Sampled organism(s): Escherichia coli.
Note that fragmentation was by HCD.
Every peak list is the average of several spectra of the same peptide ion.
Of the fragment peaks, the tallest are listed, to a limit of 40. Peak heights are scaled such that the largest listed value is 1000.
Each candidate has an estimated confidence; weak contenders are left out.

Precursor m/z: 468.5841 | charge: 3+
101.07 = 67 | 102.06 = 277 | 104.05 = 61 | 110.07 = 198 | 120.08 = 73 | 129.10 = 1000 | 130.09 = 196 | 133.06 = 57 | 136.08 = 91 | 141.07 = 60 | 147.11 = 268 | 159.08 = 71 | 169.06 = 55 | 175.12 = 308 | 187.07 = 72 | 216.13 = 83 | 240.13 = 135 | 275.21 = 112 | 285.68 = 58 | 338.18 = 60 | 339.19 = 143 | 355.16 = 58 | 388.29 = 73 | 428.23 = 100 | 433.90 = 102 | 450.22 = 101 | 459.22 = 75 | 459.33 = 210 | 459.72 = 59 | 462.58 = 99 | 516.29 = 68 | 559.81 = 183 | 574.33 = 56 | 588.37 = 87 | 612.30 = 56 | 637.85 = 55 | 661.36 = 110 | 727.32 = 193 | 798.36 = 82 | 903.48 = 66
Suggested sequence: EGVSKD[Methyl]DAEALKK
Confidence in the match: likely
Other possibilities: EGVSKDD[Methyl]AEALKK [unlikely]
Same sequence; the site is what is uncertain.
Source protein: Large ribosomal subunit protein bL12 (rplL, P0A7K2)
Protein positions: 97-109
Fragment annotation for the leading candidate:
a1	102.06
y1-H2O	129.10
y1-NH3	130.09
y1	147.11
a2	159.08
b2-H2O	169.06
b2	187.07
internal SK	216.13
y2	275.21
y5-H2O^2	285.68
b4-H2O	355.16
y3	388.29
y4	459.33
precursor-H2O^3	462.58
y9^2	516.29
y10^2	559.81
y5	588.37
b6-H2O	612.30
y12^2	637.85
b7-H2O	727.32
b8-H2O	798.36
y8	903.48